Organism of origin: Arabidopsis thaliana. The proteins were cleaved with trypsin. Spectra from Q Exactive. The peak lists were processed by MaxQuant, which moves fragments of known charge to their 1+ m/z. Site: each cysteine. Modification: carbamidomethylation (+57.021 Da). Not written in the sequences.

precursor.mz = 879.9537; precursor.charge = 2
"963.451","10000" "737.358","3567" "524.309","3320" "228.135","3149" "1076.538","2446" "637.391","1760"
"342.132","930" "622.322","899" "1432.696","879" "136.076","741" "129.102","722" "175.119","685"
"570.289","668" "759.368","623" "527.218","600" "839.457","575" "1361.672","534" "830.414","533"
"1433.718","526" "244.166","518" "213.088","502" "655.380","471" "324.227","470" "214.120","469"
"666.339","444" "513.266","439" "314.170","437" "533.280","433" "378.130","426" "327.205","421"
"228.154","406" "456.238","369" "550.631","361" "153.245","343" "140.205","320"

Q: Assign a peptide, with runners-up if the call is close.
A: LNVADGIIPEPLGGAHAD
Chance of being right: 99%

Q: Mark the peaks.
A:
m/z 527.218: y6
m/z 737.358: y8
m/z 963.451: y10
m/z 1076.538: y11
m/z 1361.672: y14
m/z 1432.696: y15
m/z 228.135: b2
m/z 327.205: b3
m/z 513.266: b5
m/z 570.289: b6
m/z 666.339: b7-NH3
m/z 214.120: NV internal
m/z 324.227: IIP internal
m/z 533.280: PLGGAH internal

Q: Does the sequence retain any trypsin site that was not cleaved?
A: Missed cleavages: none.

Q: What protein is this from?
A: Acetyl-coenzyme A carboxylase carboxyl transferase subunit alpha, chloroplastic (CAC3, Q9LD43), residues 350 to 367 (other genes whose proteins hold it: 1).

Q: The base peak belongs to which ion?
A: m/z 963.451 is assigned as y10, that is, the last 10 residues (PEPLGGAHAD), charge 1+.